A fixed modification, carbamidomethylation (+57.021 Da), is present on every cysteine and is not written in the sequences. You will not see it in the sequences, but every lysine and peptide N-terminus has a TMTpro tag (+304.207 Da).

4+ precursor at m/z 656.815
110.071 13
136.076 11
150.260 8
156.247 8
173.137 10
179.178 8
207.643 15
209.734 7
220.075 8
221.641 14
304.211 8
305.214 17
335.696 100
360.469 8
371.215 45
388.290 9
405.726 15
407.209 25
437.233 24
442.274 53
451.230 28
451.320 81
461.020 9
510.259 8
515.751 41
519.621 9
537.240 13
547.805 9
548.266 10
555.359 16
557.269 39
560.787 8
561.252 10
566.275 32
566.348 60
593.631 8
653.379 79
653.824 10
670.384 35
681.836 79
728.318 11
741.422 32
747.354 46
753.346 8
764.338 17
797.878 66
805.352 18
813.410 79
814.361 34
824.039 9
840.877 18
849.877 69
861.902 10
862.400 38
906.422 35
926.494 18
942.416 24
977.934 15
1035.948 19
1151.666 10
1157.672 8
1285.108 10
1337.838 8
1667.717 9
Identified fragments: nothing assigned
Best candidate: unknown
Precursor neutral mass: 2623.231 Da

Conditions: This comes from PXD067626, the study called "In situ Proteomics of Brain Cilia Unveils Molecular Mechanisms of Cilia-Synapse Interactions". The sample under study is from Mus musculus. Proteolytic enzyme: trypsin. For these spectra the fragmentation method was HCD.